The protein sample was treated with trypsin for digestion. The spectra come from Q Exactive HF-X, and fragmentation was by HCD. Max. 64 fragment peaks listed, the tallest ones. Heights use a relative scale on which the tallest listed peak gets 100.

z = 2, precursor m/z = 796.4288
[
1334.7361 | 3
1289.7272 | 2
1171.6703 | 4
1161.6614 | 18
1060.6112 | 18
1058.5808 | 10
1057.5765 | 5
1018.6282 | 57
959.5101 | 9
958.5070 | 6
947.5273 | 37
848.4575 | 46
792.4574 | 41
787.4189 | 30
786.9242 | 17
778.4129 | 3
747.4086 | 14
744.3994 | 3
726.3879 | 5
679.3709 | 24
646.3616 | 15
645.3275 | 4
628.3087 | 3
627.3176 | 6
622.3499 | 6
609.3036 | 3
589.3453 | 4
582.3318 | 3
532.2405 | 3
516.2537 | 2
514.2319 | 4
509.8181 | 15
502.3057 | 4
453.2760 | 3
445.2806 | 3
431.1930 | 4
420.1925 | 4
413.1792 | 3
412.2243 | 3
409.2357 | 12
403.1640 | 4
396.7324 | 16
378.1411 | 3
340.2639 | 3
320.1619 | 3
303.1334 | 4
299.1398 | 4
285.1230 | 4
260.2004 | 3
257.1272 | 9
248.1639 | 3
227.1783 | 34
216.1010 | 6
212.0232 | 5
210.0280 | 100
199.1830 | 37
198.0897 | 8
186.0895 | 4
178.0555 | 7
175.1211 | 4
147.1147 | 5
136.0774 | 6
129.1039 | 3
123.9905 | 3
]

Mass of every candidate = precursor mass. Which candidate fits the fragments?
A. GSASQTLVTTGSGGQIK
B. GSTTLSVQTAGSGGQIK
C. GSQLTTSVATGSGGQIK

It's A: GSASQTLVTTGSGGQIK.

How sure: confident
Marked peaks:
y9	848.4575
y10	947.5273
prec-H2O²⁺	787.4189
y11	1060.6112
y12	1161.6614
y7	646.3616
y8	747.4086
b3-H2O	198.0897
b7-H2O	627.3176
b3	216.1010
y1	147.1147
b8-H2O	726.3879
b6-H2O	514.2319
y5	502.3057
b4	303.1334
b4-H2O	285.1230
b7	645.3275
b5	431.1930
y1-H2O	129.1039
b5-H2O	413.1792
b6	532.2405
y2	260.2004
y4	445.2806
b8	744.3994
y13	1289.7272
Apparently also in the isolation window: QGAYIVGVRPGDETK (2+, m/z 795.43): b2 186.0895, y2 248.1639, b3 257.1272, b4 420.1925, y9 958.5070, y10 1057.5765